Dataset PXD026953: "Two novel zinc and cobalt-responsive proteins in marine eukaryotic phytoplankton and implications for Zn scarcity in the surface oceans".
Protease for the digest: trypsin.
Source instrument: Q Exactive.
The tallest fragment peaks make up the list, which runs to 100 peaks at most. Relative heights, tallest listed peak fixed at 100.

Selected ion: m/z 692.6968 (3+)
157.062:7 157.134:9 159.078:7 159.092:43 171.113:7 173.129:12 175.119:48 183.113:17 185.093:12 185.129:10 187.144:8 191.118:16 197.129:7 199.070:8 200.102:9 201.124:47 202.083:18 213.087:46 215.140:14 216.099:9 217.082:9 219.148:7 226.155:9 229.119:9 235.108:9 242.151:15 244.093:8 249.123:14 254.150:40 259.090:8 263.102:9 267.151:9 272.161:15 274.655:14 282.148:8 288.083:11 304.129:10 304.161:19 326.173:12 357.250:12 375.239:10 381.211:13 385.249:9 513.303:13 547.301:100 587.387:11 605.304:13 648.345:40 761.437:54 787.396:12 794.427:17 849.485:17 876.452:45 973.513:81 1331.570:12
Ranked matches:
  LSAIQFTDLNPDLTPFQR - almost certain, 99%
Molecular formula: C94H146N24O29
Explained intensity: 68%
Bonds covered: 10 of 17
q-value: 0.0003
Precursor neutral mass: 2075.069 Da
Residues the ladder does not order: L1-S2, F6-D8, L9-N10, P11-D12, P15-Q17
Peak annotations: y(4) (547.301); y(8) (973.513); y(6) (761.437); y(1) (175.119); b(2) (201.124); internal PD (213.087); b(8) (876.452); b(3)-H2O (254.150); y(5) (648.345); b(2)-H2O (183.113); internal IQ (242.151); b(3) (272.161); internal LT (215.140); internal FT (249.123); b(5) (513.303); internal PDL (326.173); internal PD-CO (185.093); a(2) (173.129); a(4) (357.250); internal AI (185.129); internal DL (229.119); b(4) (385.249); internal TD (217.082); internal AI-CO (157.134); internal TD-H2O (199.070); internal LT-CO (187.144); internal LT-H2O (197.129); internal SA (159.078)